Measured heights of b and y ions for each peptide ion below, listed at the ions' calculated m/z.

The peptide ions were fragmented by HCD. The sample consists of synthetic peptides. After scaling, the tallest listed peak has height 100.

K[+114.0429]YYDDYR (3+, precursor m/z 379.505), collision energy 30
136.0744	100	imm Y
175.1190	12	y1
338.1823	63	y2
406.2085	8	b2
453.2092	16	y3
568.2361	32	y4
731.2995	13	y5
894.3629	2	y6

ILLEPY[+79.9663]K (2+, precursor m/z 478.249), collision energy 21
227.1754	54	b2
340.2595	7	b3
365.1646	9	y5++
421.7066	7	y6++
469.3021	5	b4
487.1952	29	y3
616.2378	14	y4
729.3219	100	y5
842.4059	13	y6

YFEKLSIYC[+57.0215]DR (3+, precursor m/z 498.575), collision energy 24
175.1190	6	y1
225.5919	2	y3++
290.1459	5	y2
307.1236	25	y4++
311.1390	15	b2
363.6656	4	y5++
384.7000	3	b6++
440.1816	2	b3
441.2420	2	b7++
450.1765	44	y3
527.7711	18	y8++
568.2766	2	b4
592.2924	78	y9++
613.2399	83	y4
665.8267	100	y10++
681.3607	4	b5
726.3239	12	y5
768.3926	22	b6
813.3560	23	y6
881.4767	10	b7
926.4400	16	y7
1054.5350	2	y8

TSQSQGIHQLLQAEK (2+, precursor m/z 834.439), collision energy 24
147.1128	22	y1
189.0870	4	b2
276.1554	31	y2
317.1456	7	b3
347.1925	51	y3
404.1776	12	b4
475.2511	42	y4
532.2361	11	b5
588.3351	33	y5
589.2576	11	b6
597.3173	5	b11++
632.8541	10	y11++
661.3466	16	b12++
676.3701	55	y12++
696.8651	22	b13++
701.4192	30	y6
702.3417	24	b7
740.3994	46	y13++
761.3864	28	b14++
783.9153	27	y14++
829.4778	43	y7
839.4006	34	b8
966.5367	100	y8
967.4592	24	b9
1079.6207	12	y9
1080.5432	28	b10
1136.6422	73	y10
1193.6273	49	b11
1264.7008	15	y11
1321.6859	42	b12
1351.7328	30	y12
1392.7230	27	b13
1521.7656	22	b14